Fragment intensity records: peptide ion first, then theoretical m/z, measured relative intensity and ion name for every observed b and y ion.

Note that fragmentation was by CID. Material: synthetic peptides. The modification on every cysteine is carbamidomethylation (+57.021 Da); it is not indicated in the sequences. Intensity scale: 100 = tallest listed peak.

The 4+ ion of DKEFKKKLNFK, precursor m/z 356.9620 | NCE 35
147.113 17 y1
187.090 3 b3(2+)
204.616 1 y3(2+)
217.139 4 y5(3+)
244.129 29 b2
259.838 8 y6(3+)
261.158 8 y4(2+)
294.181 12 y2
302.180 9 b7(3+)
302.536 9 y7(3+)
325.205 19 y5(2+)
351.559 76 y8(3+)
373.172 38 b3
377.889 7 b9(3+)
388.719 100 b6(2+)
389.253 100 y6(2+)
394.573 14 y9(3+)
408.224 11 y3
437.271 23 y10(3+)
453.300 39 y7(2+)
509.308 6 b8(2+)
520.240 3 b4
521.308 12 y4
526.834 5 y8(2+)
566.330 7 b9(2+)
591.356 3 y9(2+)
648.335 1 b5
649.403 7 y5
655.403 1 y10(2+)
776.430 1 b6
777.498 1 y6

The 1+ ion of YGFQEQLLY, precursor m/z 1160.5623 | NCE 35
368.160 1 b3
408.249 1 y3
496.219 4 b4
536.308 2 y4
625.262 5 b5
665.350 1 y5
753.320 11 b6
793.409 1 y6
866.404 40 b7
940.477 1 y7
979.488 100 b8
997.499 1 y8

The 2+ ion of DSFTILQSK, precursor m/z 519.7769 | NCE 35
147.113 1 y1
203.066 10 b2
234.145 17 y2
238.147 1 y4(2+)
294.689 1 y5(2+)
345.213 7 y6(2+)
350.135 7 b3
362.203 36 y3
418.747 47 y7(2+)
451.182 24 b4
462.263 7 y8(2+)
475.287 100 y4
564.266 27 b5
588.372 49 y5
677.350 26 b6
689.419 84 y6
805.409 14 b7
836.488 38 y7
892.441 6 b8
923.520 1 y8

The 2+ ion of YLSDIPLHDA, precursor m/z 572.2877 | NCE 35
205.082 1 y2
276.642 1 y5(2+)
277.155 34 b2
333.184 1 y6(2+)
342.141 3 y3
364.187 7 b3
434.214 2 y8(2+)
455.225 3 y4
470.250 2 b8(2+)
479.214 15 b4
490.756 2 y9(2+)
527.764 13 b9(2+)
552.278 100 y5
592.298 43 b5
665.362 10 y6
689.350 1 b6
780.389 9 y7
802.435 2 b7
867.421 97 y8
939.493 2 b8
980.505 2 y9

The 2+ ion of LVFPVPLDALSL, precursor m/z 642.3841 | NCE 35
213.160 12 b2
219.134 5 y2
332.218 2 y3
360.228 27 b3
403.255 2 y4
457.281 5 b4
518.282 14 y5
556.349 78 b5
631.366 4 y6
653.402 2 b6
728.419 100 y7
766.486 16 b7
827.487 2 y8
881.513 4 b8
924.540 64 y9
952.550 7 b9
1065.634 26 b10
1071.609 33 y10
1152.666 5 b11
1170.677 6 y11

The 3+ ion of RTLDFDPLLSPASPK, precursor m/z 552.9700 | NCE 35
166.102 1 y3(2+)
186.124 1 b3(2+)
201.621 1 y4(2+)
243.637 1 b4(2+)
244.166 5 y2
250.147 5 y5(2+)
258.156 1 b2
293.663 4 y6(2+)
331.198 7 y3
350.205 8 y7(2+)
371.240 2 b3
374.685 5 b6(2+)
402.235 1 y4
406.747 1 y8(2+)
423.211 60 b7(2+)
455.274 61 y9(2+)
479.753 34 b8(2+)
486.267 6 b4
499.287 36 y5
512.787 5 y10(2+)
536.295 81 b9(2+)
579.811 25 b10(2+)
586.320 100 y6
586.322 100 y11(2+)
628.338 1 b11(2+)
633.336 5 b5
663.856 12 b12(2+)
699.404 71 y7
700.377 25 y13(2+)
707.372 13 b13(2+)
748.362 56 b6
755.899 1 b14(2+)
812.488 5 y8
845.415 11 b7
909.540 6 y9
958.499 25 b8
1024.567 1 y10
1071.583 2 b9
1158.615 1 b10
1326.705 1 b12

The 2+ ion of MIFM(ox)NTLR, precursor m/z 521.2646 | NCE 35
175.119 7 y1
245.132 34 b2
252.150 1 y4(2+)
288.203 6 y2
389.251 7 y3
392.200 4 b3
399.202 35 y6(2+)
455.744 54 y7(2+)
503.294 73 y4
539.236 5 b4
650.329 10 y5
653.279 4 b5
754.326 6 b6
797.397 100 y6
867.410 5 b7
910.482 27 y7

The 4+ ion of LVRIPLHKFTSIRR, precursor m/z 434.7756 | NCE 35
166.114 1 y2(2+)
175.119 14 y1
185.134 8 b3(2+)
213.160 4 b2
222.656 1 y3(2+)
241.676 2 b4(2+)
266.172 4 y4(2+)
277.185 2 b7(3+)
290.202 21 b5(2+)
303.187 3 y7(3+)
316.696 6 y5(2+)
319.883 1 b8(3+)
331.220 3 y2
346.745 3 b6(2+)
348.874 86 y8(3+)
368.906 8 b9(3+)
369.261 8 b3
386.568 4 y9(3+)
390.230 62 y6(2+)
402.589 5 b10(3+)
415.274 61 b7(2+)
418.919 15 y10(3+)
444.304 3 y3
454.277 100 y7(2+)
456.614 5 y11(3+)
469.294 5 b12(3+)
479.321 23 b8(2+)
482.345 13 b4
508.648 18 y12(3+)
521.328 18 b13(3+)
522.807 54 y8(2+)
531.336 4 y4
541.670 21 y13(3+)
552.856 4 b9(2+)
579.349 10 y9(2+)
579.398 10 b5
603.380 2 b10(2+)
627.875 7 y10(2+)
632.384 3 y5
646.896 2 b11(2+)
684.417 2 y11(2+)
692.482 56 b6
703.438 1 b12(2+)
762.468 3 y12(2+)
779.452 3 y6
781.488 1 b13(2+)
829.541 7 b7
907.547 1 y7

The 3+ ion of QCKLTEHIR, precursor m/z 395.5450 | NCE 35
144.605 1 y2(2+)
175.119 7 y1
209.099 1 b3(2+)
213.135 23 y3(2+)
277.656 2 y4(2+)
288.203 13 y2
289.096 4 b2
316.165 1 b5(2+)
328.180 12 y5(2+)
380.687 5 b6(2+)
384.722 100 y6(2+)
417.191 1 b3
425.262 27 y3
448.769 15 y7(2+)
449.216 15 b7(2+)
505.758 5 b8(2+)
528.785 11 y8(2+)
530.276 3 b4
554.305 14 y4
631.323 1 b5
655.352 3 y5
760.366 1 b6
768.436 1 y6

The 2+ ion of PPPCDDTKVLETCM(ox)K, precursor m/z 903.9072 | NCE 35
294.148 2 y2
452.196 1 b4
454.179 3 y3
456.200 1 b8(2+)
512.762 2 y8(2+)
555.227 18 y4
562.276 2 b10(2+)
563.286 1 y9(2+)
567.223 25 b5
677.321 1 b12(2+)
678.313 1 y11(2+)
682.250 34 b6
684.269 14 y5
757.337 11 b13(2+)
758.328 5 y12(2+)
783.298 3 b7
797.353 30 y6
806.854 92 y13(2+)
830.854 3 b14(2+)
855.381 100 y14(2+)
896.422 9 y7
911.393 8 b8
1010.461 8 b9
1024.517 5 y8
1123.545 18 b10
1125.564 41 y9
1240.591 28 y10
1252.588 29 b11
1353.635 8 b12
1355.618 4 y11
1513.666 6 b13
1515.649 1 y12
1612.702 19 y13
1660.702 1 b14
1709.754 1 y14

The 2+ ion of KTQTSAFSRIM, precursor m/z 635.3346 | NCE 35
230.150 12 b2
263.142 3 y2
309.166 1 b6(2+)
327.176 1 y5(2+)
358.208 4 b3
362.694 1 y6(2+)
406.210 2 y7(2+)
419.243 10 y3
426.217 1 b8(2+)
459.256 6 b4
504.267 65 b9(2+)
506.276 25 y4
560.809 73 b10(2+)
571.287 20 y10(2+)
617.325 38 b6
653.344 44 y5
724.381 42 y6
764.394 10 b7
811.413 61 y7
851.426 5 b8
912.461 74 y8
1007.527 4 b9
1040.519 68 y9
1120.611 2 b10
1141.567 100 y10

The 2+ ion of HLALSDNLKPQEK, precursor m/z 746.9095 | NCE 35
251.150 35 b2
276.155 4 y2
319.169 1 b6(2+)
322.187 12 b3
404.214 1 y3
435.271 13 b4
486.261 4 y8(2+)
501.267 100 y4
522.303 6 b5
529.777 2 y9(2+)
545.306 4 b10(2+)
586.320 4 y10(2+)
609.336 3 b11(2+)
621.838 4 y11(2+)
629.362 17 y5
637.330 22 b6
673.857 12 b12(2+)
678.380 16 y12(2+)
742.446 1 y6
751.373 5 b7
856.489 18 y7
864.457 40 b8
971.516 7 y8
992.552 77 b9
1058.548 29 y9
1089.605 1 b10
1171.632 24 y10
1217.664 2 b11
1242.669 51 y11
1346.706 5 b12